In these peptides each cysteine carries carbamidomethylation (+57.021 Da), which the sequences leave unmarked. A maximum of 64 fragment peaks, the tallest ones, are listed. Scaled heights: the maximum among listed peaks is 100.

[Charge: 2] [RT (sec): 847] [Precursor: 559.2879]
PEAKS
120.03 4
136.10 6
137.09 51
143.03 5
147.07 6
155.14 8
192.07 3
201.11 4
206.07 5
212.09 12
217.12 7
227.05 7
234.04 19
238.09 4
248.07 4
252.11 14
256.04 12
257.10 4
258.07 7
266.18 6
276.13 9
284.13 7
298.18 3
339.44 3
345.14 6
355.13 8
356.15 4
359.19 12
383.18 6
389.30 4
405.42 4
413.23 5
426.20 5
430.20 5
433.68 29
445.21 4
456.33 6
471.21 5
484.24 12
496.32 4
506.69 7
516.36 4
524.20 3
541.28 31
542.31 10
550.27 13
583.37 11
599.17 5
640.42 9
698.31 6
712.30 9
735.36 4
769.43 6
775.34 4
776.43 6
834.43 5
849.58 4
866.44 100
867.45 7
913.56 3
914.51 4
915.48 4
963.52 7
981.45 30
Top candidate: K(+8)DPEQEVEK(+8) (confidence 99%)
Mods: a heavy SILAC label on K1 and a heavy SILAC label on K9; Explained intensity: 52%; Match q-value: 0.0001; Protein: Serrate RNA effector molecule homolog (SRRT, Q9BXP5); Location: 691-699; Order not fixed by the main ion series: Q5-E6
Assignments: 137.09 y1-H2O, 155.14 y1, 234.04 b2-H2O, 252.11 b2, 266.18 y2-H2O, 284.13 y2, 359.19 b6-H2O(2+), 383.18 y3, 433.68 y7(2+), 550.27 parent-H2O(2+), 640.42 y5, 735.36 b6, 769.43 y6, 834.43 b7, 866.44 y7, 867.45 y7+i, 981.45 y8

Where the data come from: organism=Homo sapiens. Sample conditions: strain: HEK293 Flp-In T-REx; material: whole cell lysate; medium: SILAC DMEM high glucose with 10% dialyzed FBS; time: 72 h after siRNA transfection; silac mix: TRABD siRNA versus non-targeting siRNA. Protein cleavage by trypsin. Acquisition details: instrument Orbitrap Ascend, fragmentation HCD. Fragments were measured at unit resolution, so match them within 0.5 m/z.